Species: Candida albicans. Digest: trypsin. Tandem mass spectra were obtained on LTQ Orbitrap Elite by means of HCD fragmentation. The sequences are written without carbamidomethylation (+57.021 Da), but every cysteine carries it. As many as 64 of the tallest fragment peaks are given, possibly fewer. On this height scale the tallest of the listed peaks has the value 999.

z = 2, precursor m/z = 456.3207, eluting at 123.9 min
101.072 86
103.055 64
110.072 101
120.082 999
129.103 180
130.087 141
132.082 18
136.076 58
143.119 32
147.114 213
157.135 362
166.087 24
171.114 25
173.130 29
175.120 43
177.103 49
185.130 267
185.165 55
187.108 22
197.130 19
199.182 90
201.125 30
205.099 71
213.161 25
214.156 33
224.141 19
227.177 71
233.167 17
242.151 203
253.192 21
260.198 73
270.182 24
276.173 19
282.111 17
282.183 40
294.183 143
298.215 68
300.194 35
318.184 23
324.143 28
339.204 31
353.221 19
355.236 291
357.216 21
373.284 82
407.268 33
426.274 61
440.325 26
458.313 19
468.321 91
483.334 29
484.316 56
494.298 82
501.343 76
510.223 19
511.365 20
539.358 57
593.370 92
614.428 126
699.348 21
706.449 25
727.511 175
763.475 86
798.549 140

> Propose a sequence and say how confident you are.
LALLQLIK
Conf.: 99%

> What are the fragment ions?
y1 +K 147.114, y2 +I 260.198, y3 +L 373.284, y4 +Q 501.343, y5 +L 614.428, y6 +L 727.511, y7 +A 798.549, b2 +LA 185.130, b3 +L 298.215, b5 +LQ 539.358, y1-H2O 129.103, y1-NH3 130.087, y4-H2O 483.334, y4-NH3 484.316, a2 157.135, a5 511.365, internal LLQ 355.236, internal ALLQ 426.274, internal LLQL 468.321, immonium Q 101.072
Further peaks fit a co-eluting peptide: FGIVSLFK, charge 2, m/z 455.78; its peaks: b2 205.099, y2 294.183, b3 318.184, y3 407.268, y4 494.298, y5 593.370, y6 706.449, y7 763.475